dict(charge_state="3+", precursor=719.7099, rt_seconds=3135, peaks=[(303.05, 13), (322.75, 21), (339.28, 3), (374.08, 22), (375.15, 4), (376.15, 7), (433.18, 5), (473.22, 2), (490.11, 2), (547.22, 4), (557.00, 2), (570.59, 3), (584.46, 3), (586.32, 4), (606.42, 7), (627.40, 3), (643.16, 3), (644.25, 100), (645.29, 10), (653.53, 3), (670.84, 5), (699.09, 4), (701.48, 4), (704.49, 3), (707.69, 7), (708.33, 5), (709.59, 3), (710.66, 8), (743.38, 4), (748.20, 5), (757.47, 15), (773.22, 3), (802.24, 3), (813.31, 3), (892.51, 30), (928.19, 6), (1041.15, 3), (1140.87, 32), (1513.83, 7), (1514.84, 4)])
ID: (ac)-MEAPLQTEMVELVPNGK(tmt)
How sure: near certain
Chemical formula: C91[13C]4H158N21[15N]O30S2 | Theoretical neutral mass: 2156.1060 Da | Error: +0.9 ppm | Share of listed intensity explained: 68% | From protein: Sodium-coupled neutral amino acid transporter 3 (SLC38A3, Q99624) | Organism: Homo sapiens | Neutral mass: 2156.108 Da
Annotated peaks:
  303.05 b2
  322.75 y4(2+)
  374.08 b3
  375.15 b3 M+1
  376.15 y1
  433.18 y2
  547.22 y3
  644.25 y4
  645.29 y4 M+1
  707.69 b12(2+)
  743.38 y5
  748.20 b13-H2O(2+)
  757.47 b13(2+)
  813.31 b7
  892.51 y14(2+)
  928.19 y15(2+)

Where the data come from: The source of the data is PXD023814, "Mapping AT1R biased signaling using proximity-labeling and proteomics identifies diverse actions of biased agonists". organism=Homo sapiens. Sample details: material: cells (streptavidin-enriched proximity-labeled proteins); genotype: doxycycline-inducible AT1R-APEX overexpression; extract: biotin-streptavidin enrichment; method: TMT multiplexed labeling, Orbitrap. Digest: trypsin. Fragmentation | CID. Fragment m/z values are accurate only to about 0.5.